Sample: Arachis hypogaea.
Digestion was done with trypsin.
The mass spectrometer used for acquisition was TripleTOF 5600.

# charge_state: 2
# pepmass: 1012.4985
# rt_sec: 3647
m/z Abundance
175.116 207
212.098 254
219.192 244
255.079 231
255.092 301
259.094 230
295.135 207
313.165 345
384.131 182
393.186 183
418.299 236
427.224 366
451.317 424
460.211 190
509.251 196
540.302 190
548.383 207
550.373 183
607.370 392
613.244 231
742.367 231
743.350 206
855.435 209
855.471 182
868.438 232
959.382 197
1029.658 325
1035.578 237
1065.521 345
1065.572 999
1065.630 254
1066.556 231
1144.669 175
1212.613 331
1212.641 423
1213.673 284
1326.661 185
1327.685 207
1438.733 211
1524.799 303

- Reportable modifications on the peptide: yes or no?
  Yes, the peptide carries acetylation on the N-terminus.

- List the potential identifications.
  [+42.0106]-MDPNPTNFPILSYVMSR
Certainty: high
Other candidates: none found

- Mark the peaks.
  * 175.116 = y_1
* 393.186 = y_3
* 742.367 = y_6
* 855.435 = y_7
* 868.438 = y_15(2+)
* 959.382 = b_8
* 1065.572 = y_9
* 1212.641 = y_10
* 1326.661 = y_11
* 1524.799 = y_13

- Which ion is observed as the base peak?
  The ion y_9 accounts for m/z 1065.572: the last 9 residues (PILSYVMSR), charge 1+.

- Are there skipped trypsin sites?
  No missed sites.

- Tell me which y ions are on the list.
  y1, y3, y6, y7, y9, y10, y11, y13 and y15.

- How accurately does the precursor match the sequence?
  The mass error is +13.9 ppm, as the calculated m/z is 1012.4844.